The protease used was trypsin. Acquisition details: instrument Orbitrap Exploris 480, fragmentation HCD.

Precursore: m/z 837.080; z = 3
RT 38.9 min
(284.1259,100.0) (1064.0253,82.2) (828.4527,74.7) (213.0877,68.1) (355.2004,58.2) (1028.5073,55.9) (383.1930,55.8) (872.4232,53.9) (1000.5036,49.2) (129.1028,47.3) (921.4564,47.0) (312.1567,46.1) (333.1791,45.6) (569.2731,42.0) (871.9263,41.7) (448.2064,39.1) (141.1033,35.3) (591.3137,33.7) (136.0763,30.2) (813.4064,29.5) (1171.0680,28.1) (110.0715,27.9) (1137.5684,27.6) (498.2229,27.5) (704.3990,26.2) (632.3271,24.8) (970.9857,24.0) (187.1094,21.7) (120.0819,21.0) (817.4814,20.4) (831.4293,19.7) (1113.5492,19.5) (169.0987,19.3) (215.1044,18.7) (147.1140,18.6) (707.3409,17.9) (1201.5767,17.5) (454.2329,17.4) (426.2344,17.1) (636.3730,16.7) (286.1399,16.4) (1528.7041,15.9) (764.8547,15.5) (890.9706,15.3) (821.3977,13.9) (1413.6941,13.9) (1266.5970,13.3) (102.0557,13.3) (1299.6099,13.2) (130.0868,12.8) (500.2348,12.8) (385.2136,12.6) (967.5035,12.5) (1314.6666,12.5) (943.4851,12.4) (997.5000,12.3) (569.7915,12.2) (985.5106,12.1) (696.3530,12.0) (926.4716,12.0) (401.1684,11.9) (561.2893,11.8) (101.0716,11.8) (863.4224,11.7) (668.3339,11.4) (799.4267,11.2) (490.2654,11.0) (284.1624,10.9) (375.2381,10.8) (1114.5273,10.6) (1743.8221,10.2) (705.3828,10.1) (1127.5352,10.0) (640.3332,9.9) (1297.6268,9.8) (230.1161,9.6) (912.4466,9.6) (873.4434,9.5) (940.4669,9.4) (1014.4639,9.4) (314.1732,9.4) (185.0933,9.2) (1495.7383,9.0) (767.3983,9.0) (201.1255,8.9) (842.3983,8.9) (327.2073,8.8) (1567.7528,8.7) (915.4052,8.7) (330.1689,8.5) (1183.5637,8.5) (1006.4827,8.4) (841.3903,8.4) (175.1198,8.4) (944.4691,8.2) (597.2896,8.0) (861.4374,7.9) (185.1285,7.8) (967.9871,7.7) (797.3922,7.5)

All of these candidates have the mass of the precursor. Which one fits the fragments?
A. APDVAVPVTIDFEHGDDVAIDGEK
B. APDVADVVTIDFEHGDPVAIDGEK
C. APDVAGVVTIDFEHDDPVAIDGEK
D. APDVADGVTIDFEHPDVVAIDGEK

Pick B, APDVADVVTIDFEHGDPVAIDGEK.

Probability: 99%
Identified fragments:
ion	m/z
immonium E	102.06
immonium H	110.07
immonium F	120.08
y1-H2O	129.10
y1-NH3	130.09
a2	141.10
y1	147.11
b2	169.10
int. PD-CO	185.09
int. AI	185.13
int. DV-CO	187.11
int. VT	201.13
int. PD	213.09
int. DV	215.10
b3	284.13
int. DVA	286.14
int. PDV	312.16
int. DVV	314.17
int. TID	330.17
y3	333.18
a4	355.20
b4	383.19
int. VADV	385.21
int. DVAD	401.17
a5	426.23
y4	448.21
b5	454.23
int. PDVAD	498.22
y5	561.29
int. PDVADV	597.29
y6	632.33
a7	640.33
b7	668.33
y13++	707.34
y14++	764.85
b8	767.40
y23+++	813.41
y15++	821.40
y8	828.45
b16++	841.39
y16++	871.93
y16++ isotope	872.42
y17-H2O++	912.45
y17++	921.46
y9	943.49
y18++	970.99
y10	1000.50
y19++	1028.51
y20++	1064.03
y21++	1113.55
y11	1137.57
y22++	1171.07
y12	1266.60
y14	1528.70